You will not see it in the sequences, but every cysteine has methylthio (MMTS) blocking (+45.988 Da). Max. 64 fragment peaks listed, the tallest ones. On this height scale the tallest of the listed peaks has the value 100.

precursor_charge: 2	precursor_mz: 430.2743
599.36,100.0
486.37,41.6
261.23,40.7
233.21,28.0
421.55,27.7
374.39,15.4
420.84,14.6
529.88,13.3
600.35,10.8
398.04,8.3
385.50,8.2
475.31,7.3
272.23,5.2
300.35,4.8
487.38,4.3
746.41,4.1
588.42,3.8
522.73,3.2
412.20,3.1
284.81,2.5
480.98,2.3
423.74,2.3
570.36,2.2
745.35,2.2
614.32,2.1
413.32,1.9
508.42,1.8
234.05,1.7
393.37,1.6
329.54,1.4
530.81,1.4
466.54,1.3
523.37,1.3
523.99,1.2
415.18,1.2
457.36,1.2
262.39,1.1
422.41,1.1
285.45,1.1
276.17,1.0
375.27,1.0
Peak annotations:
a_2 233.21
b_2 261.23
y_2 272.23
y_5^2 300.35
b_3 374.39
b_3 13C 375.27
y_3 385.50
precursor-H2O^2 421.55
b_4 475.31
y_4 486.37
y_4 13C 487.38
b_5-H2O 570.36
b_5 588.42
y_5 599.36
y_5 13C 600.35
y_6 746.41
Peptide: LFITLPR 99%
PTMs: none
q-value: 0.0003
From protein: Uncharacterized protein (BEMITA_LOCUS8219, A0A9P0AC38)
Protein's organism: Bemisia tabaci
Neutral mass: 858.534 Da
Order not shown by the fragments: P6-R7

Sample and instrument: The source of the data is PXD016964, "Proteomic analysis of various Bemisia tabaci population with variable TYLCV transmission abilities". Species: Bemisia tabaci. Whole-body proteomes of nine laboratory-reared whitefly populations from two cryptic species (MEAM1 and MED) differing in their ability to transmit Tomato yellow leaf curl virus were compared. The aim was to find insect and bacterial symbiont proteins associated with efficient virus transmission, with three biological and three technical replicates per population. Sample conditions: material: whole adult insects; medium: cotton seedlings. Cleaved with trypsin. Data acquired on LTQ Orbitrap Velos. The fragment scans are low resolution (about ±0.5 m/z).